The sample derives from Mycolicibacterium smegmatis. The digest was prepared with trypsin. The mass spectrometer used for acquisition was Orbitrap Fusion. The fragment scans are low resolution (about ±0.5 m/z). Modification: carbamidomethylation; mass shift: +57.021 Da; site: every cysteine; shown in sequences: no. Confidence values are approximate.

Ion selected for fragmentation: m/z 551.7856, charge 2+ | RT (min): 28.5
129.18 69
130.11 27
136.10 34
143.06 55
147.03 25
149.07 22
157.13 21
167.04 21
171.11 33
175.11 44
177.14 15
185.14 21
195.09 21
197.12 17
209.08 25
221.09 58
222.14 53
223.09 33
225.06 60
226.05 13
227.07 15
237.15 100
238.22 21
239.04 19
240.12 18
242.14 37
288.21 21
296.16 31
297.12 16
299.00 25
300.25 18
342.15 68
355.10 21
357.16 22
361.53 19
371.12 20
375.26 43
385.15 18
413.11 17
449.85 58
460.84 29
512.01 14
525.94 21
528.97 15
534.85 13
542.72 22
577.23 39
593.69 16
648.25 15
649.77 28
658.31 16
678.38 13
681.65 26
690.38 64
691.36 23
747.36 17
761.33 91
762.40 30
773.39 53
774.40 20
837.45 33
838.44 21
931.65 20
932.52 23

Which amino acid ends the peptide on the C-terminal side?
Arginine (R).

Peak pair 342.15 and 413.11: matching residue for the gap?
For a gap of 70.96, the match is alanine (A), with residue mass 71.04.

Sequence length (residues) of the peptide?
10 residues in total.

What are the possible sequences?
FGHALSDVTR, probability 0.99

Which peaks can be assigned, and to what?
761.33 (y7+); 342.15 (b3+); 690.38 (y6+); 449.85 (y8++); 175.11 (y1+); 375.26 (y3+); 577.23 (y5+); 762.40 (y7+ isotope); 691.36 (y6+ isotope); 542.72 (precursor-H2O++); 157.13 (y1-H2O+); 385.15 (a4+); 413.11 (b4+); 177.14 (a2+)

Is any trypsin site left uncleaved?
None present.